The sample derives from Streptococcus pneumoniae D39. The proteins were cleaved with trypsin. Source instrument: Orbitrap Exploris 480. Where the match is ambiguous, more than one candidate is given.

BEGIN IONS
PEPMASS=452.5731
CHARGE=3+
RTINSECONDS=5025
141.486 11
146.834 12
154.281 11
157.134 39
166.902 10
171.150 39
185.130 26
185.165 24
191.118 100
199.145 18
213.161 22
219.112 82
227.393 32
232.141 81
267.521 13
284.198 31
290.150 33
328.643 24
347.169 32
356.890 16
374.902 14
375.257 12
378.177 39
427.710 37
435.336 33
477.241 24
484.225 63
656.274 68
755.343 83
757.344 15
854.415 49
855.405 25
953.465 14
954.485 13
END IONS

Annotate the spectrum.
m/z 232.141: y2+
m/z 347.169: y3+
m/z 484.225: y4+
m/z 656.274: y6+
m/z 328.643: y6++
m/z 755.343: y7+
m/z 378.177: y7++
m/z 854.415: y8+
m/z 427.710: y8++
m/z 953.465: y9+
m/z 477.241: y9++
m/z 219.112: b2+
m/z 290.150: b3+
m/z 191.118: a2+
m/z 157.134: int(AL-CO)
m/z 171.150: int(VV-CO)
m/z 185.130: int(AL)
m/z 185.165: int(LV-CO)
m/z 199.145: int(VV)
m/z 213.161: int(LV)
m/z 284.198: int(ALV)

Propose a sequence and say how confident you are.
1. FAALVVVGDHN(deam)GR - 0.99

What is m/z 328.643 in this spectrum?
The peak at m/z 328.643 is the ion y6++, which here means the last 6 residues (GDHNGR), charge 2+.

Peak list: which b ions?
b2 and b3.